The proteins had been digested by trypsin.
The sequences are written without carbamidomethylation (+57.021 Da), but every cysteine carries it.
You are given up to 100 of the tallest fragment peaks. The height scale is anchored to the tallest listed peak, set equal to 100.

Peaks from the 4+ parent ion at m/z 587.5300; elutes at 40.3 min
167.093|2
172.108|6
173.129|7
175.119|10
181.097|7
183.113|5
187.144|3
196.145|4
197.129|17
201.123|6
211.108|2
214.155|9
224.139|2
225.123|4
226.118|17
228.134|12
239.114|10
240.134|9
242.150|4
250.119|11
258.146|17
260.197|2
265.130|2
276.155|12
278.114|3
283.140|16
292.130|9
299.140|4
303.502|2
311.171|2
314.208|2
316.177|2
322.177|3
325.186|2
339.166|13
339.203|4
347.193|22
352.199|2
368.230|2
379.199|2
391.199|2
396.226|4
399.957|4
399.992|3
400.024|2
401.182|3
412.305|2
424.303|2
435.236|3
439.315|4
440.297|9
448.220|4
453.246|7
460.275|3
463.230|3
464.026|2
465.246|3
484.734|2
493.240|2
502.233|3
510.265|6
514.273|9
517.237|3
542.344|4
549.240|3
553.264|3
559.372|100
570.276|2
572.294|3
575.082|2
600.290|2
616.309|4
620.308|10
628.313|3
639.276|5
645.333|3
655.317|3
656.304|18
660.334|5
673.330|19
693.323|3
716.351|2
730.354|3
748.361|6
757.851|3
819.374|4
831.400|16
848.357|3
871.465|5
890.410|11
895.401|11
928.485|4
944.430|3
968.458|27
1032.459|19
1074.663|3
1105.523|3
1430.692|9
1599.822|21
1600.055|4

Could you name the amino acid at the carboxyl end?
Residue: lysine (K).

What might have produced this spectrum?
GPQLNYYQLTHHM(+15.99)QCLAEK, 99%

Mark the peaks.
y2-18 at 258.146 | b3-18 at 265.130 | y2 at 276.155 | b3 at 283.140 | internal-PQL at 339.203 | y3 at 347.193 | internal-LTH at 352.199 | a4 at 368.230 | b4-17 at 379.199 | internal-LNY at 391.199 | b4 at 396.226 | internal-PQLN at 453.246 | y4 at 460.275 | b5-17 at 493.240 | b5 at 510.265 | internal-PQLNY at 616.309 | y5 at 620.308 | a6 at 645.333 | b6-18 at 655.317 | b6-17 at 656.304 | b6 at 673.330 | y6-18 at 730.354 | y6 at 748.361 | b7-17 at 819.374 | y7-64 at 831.400 | y7 at 895.401 | y8-64 at 968.458 | y8 at 1032.459 | y9-64 at 1105.523

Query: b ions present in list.
b3, b4, b5 and b6.